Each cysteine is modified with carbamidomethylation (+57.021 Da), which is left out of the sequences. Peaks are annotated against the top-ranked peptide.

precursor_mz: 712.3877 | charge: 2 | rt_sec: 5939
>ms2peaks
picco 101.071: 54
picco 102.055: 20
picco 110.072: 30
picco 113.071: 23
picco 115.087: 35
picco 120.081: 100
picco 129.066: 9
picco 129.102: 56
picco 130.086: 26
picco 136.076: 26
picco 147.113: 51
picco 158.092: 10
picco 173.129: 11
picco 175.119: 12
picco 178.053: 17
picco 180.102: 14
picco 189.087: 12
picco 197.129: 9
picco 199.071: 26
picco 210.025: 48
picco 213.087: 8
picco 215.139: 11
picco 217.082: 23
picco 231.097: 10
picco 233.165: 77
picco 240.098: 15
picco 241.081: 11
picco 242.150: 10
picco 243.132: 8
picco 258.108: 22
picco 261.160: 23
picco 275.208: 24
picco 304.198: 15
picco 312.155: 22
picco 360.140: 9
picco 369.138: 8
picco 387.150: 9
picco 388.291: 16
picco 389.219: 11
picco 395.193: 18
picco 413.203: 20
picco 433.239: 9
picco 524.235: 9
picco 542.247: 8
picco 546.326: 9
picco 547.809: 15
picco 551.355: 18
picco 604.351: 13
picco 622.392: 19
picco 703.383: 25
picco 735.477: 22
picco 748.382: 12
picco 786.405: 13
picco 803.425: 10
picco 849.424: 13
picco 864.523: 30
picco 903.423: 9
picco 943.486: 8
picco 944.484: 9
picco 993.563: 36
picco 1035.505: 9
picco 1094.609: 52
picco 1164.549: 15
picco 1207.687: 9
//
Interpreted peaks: 147.113 (y1 +K) | 275.208 (y2 +K) | 388.291 (y3 +L) | 551.355 (y4 +Y) | 622.392 (y5 +A) | 735.477 (y6 +L) | 864.523 (y7 +E) | 993.563 (y8 +E) | 1094.609 (y9 +T) | 547.809 (y9^2) | 1207.687 (y10 +L) | 604.351 (y10^2) | 217.082 (b2 +ES) | 129.102 (y1-H2O) | 130.086 (y1-NH3) | 199.071 (b2-H2O) | 312.155 (b3-H2O) | 413.203 (b4-H2O) | 542.247 (b5-H2O) | 102.055 (a1) | 189.087 (a2) | 703.383 (precursor-H2O^2) | 360.140 (internal TEE) | 136.076 (imm Y)
Assignment: ESLTEELAYLKK
Assignment confidence: 99%
Modifications: none
Molecular formula: C64H106N14O22
Calculated mass: 1422.7606 Da
Share of listed intensity explained: 43%
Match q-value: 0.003
Neutral mass: 1422.761 Da
Specificity: one end was not made by the enzyme
Order taken from the database: E1-S2

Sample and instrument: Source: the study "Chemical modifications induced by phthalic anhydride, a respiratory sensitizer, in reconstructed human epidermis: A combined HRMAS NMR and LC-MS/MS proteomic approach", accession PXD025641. organism=Homo sapiens. Conditions of this sample: material: reconstructed human epidermis. Protein cleavage by trypsin. What were the spectra measured on? Q Exactive HF.